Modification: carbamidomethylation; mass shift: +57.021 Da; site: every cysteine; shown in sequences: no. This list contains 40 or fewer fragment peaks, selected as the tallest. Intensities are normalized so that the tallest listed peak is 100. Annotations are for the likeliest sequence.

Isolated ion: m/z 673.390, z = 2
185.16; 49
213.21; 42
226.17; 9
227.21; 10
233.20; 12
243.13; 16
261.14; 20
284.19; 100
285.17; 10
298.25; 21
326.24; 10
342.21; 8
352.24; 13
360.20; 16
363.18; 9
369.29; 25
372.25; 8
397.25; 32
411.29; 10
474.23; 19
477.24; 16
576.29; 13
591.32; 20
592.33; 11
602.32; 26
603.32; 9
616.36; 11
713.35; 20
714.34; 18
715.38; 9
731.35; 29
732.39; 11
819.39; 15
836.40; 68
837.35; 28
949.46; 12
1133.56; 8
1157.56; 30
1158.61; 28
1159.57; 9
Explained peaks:
363.18 → y3
477.24 → y4
576.29 → y5
836.40 → y7
949.46 → y8
1133.56 → y10
213.21 → b2
284.19 → b3
397.25 → b4
819.39 → y7-17
185.16 → a2
369.29 → a4
837.35 → y7 isotope
Candidate sequences:
#1 LVALLPYVNKES (confident)
Modifications: none; Formula: C63H104N14O18; Monoisotopic mass: 1344.7653 Da; Explained intensity: 50%; Bonds covered: 7 of 11; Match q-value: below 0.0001; Order taken from the database: L1-V2, P6-Y7, K10-S12

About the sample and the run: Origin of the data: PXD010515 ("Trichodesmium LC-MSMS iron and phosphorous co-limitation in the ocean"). The sample material stems from Trichodesmium erythraeum IMS101. Recorded for this sample: strain: IMS101. The peptides come from proteins digested with trypsin. Measured on Orbitrap Fusion. Fragments were measured at unit resolution, so match them within 0.5 m/z.